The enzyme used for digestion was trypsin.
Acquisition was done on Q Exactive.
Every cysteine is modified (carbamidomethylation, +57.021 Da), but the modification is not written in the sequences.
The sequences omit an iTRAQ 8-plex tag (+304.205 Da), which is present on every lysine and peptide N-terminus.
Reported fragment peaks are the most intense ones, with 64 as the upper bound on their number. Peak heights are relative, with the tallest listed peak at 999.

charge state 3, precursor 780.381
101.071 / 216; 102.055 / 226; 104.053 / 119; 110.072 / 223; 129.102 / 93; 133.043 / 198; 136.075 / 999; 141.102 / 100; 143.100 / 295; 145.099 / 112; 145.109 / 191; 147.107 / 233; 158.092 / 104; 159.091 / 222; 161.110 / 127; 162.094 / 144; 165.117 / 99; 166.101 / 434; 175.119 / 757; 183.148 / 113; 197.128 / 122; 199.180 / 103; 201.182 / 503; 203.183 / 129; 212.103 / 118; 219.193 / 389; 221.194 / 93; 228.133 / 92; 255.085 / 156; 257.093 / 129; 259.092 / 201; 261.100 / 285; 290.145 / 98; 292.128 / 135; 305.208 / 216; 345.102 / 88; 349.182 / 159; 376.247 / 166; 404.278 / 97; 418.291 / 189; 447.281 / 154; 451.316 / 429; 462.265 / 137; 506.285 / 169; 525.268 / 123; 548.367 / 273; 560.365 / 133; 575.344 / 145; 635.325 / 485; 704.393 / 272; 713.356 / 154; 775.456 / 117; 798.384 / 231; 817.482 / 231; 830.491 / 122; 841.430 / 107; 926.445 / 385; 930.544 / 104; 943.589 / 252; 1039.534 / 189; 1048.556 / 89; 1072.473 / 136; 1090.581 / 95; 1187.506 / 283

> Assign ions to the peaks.
175.119 y1 | 290.145 y2 | 713.356 y5 | 841.430 y6 | 1072.473 y8 | 1187.506 y9 | 506.285 b2 | 635.325 b3 | 798.384 b4 | 926.445 b5 | 1039.534 b6 | 158.092 y1-17 | 101.071 Q immonium | 102.055 E immonium | 133.043 C(cam) immonium | 136.075 Y immonium | 305.208 cleaved tag

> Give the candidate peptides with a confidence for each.
  SNEYQLIDCAQYFLDR (confidence 99%)

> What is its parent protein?
Guanine nucleotide-binding protein G(s) subunit alpha (A0A499PXI0), residues 190 to 205.